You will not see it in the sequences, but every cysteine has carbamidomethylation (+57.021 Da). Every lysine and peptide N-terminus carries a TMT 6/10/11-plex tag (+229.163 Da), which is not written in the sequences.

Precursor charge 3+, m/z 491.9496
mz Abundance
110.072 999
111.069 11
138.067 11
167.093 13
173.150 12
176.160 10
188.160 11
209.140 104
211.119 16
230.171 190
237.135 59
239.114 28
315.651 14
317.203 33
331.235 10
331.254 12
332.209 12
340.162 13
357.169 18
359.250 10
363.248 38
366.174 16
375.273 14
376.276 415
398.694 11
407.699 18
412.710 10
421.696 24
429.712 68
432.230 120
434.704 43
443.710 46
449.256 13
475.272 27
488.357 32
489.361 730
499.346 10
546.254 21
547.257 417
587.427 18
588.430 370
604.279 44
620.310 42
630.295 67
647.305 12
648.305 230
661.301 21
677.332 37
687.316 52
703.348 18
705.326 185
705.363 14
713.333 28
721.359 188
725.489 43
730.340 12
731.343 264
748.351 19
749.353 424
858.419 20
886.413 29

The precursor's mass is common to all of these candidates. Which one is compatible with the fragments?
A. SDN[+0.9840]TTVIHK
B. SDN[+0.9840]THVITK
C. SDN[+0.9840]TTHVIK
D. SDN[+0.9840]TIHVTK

Final answer: C, SDN[+0.9840]TTHVIK. Matched b and y ions by option: 8 for A, 5 for B, 12 for C and 5 for D.

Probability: 99%
Assigned peaks:
  376.276 y1
  489.361 y2
  588.430 y3
  725.489 y4
  363.248 y4^2
  317.203 b1
  432.230 b2
  547.257 b3
  648.305 b4
  749.353 b5
  886.413 b6
  443.710 b6^2
  359.250 y1-NH3
  630.295 b4-H2O
  731.343 b5-H2O
  434.704 b6-H2O^2
  620.310 a4
  721.359 a5
  858.419 a6
  209.140 int. HV-CO
  211.119 int. TH-CO
  237.135 int. HV
  239.114 int. TH
  340.162 int. TTH
  110.072 immonium H
  230.171 whole tag